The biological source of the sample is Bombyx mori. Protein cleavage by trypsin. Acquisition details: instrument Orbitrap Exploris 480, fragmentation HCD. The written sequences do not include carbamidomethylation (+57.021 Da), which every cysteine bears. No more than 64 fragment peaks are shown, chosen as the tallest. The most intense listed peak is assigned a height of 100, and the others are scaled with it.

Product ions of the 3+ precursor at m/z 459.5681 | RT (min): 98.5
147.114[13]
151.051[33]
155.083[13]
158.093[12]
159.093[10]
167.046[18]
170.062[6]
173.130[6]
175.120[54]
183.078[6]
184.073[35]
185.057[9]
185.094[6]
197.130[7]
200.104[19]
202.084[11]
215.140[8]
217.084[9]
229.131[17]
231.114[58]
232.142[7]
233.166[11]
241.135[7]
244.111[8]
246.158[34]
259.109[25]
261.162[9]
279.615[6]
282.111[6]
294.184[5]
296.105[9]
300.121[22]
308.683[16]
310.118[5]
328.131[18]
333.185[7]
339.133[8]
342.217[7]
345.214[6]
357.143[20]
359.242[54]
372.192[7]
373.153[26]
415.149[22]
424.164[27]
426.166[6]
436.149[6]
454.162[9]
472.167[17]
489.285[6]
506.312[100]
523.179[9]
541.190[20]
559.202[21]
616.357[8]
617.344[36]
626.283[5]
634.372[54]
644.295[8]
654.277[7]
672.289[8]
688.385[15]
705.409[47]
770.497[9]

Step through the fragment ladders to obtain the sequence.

Neutral precursor mass: 1375.682 Da, from m/z 459.5681 at charge 3+.

Starting from water plus a proton (19.018), the y series reads from the C-terminus:
y1 175.120: +156.102 = R
y2 246.158: +71.038 = A
y3 359.242: +113.084 = L/I
y4 506.312: +147.070 = F
y5 634.372: +128.060 = Q
y6 705.409: +71.037 = A
From the final y ion to the whole peptide (MH+): 671.28 = residues left unassigned

b fragments, read from the N-terminus, starting with one proton (1.007):
b2 155.083: +154.076 = a gap that fits G + P (order open)
b4 357.143: +202.060 = a gap that fits A + M, or D + S (order open)
b5 472.167: +115.024 = D
b6 559.202: +87.035 = S
b7 672.289: +113.087 = L/I

From these steps alone: <154.076><202.060>DSLAQFLAR. Each L may be isoleucine.

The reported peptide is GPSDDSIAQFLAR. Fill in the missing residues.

Gap 154.076 -> GP (154.074)
Gap 202.060 -> SD (202.059)
Calculated mass 1375.673 Da; observed 1375.682 Da.

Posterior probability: 99%
Ions assigned: 175.120 (y1), 246.158 (y2), 359.242 (y3), 506.312 (y4), 634.372 (y5), 705.409 (y6), 155.083 (b2), 357.143 (b4), 472.167 (b5), 559.202 (b6), 672.289 (b7), 158.093 (y1-NH3), 229.131 (y2-NH3), 342.217 (y3-NH3), 489.285 (y4-NH3), 617.344 (y5-NH3), 688.385 (y6-NH3), 339.133 (b4-H2O), 454.162 (b5-H2O), 541.190 (b6-H2O), 654.277 (b7-H2O), 644.295 (a7), 185.094 (internal PS), 200.104 (internal AQ), 233.166 (internal FL-CO), 261.162 (internal FL), 282.111 (internal PSD-H2O), 300.121 (internal PSD), 415.149 (internal PSDD)